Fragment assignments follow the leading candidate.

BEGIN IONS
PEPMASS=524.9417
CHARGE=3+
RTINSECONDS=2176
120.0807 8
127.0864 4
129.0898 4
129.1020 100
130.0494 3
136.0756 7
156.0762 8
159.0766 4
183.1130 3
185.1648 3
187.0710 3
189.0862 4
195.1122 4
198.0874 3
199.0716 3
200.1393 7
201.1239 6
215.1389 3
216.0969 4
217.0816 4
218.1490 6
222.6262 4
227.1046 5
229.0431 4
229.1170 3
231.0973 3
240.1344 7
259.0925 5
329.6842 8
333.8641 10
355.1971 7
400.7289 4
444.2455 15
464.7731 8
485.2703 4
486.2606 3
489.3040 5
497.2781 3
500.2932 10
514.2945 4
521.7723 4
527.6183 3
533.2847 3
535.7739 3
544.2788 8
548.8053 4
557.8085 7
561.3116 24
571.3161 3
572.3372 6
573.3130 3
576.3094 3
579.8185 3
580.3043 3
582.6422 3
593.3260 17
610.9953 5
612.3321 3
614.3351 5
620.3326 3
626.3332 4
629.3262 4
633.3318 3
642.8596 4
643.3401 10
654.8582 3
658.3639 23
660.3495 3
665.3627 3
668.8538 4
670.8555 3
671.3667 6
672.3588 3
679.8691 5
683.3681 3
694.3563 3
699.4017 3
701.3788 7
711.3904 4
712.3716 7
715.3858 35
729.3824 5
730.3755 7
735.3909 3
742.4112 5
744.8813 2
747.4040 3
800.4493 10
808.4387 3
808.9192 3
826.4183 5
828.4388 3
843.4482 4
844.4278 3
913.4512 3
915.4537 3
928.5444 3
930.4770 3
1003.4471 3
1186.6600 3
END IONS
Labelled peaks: 561.3116 y5, 658.3639 y6 +P, 329.6842 y6(2+), 715.3858 y7 +G, 843.4482 y8 +Q, 930.4770 y9 +S, 514.2945 b5, 643.3401 b6 +E, 730.3755 b7 +S, 915.4537 b9 +QG, 633.3318 b12(2+) +PPR, 668.8538 b13(2+) +A, 544.2788 y5-NH3, 826.4183 y8-NH3, 913.4512 y9-NH3, 497.2781 b5-NH3, 712.3716 b7-H2O, 660.3495 b13-NH3(2+), 120.0807 immonium F
Peptide matches: {"KLGQSESQGPPRAFA": "99%"}
Precursor mass error: -1.5 ppm | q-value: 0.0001 | Measured neutral mass: 1571.803 Da | Order taken from the database: K1-S5, P11-R12, F14-A15

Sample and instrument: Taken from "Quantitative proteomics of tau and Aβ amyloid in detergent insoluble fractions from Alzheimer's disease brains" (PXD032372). Biological source: Homo sapiens. Recorded for this sample: material: frontal cortex; clinical group: Alzheimer's disease. Enzymatic digestion was performed using Lys-N. Run on Orbitrap Eclipse, fragmented with HCD.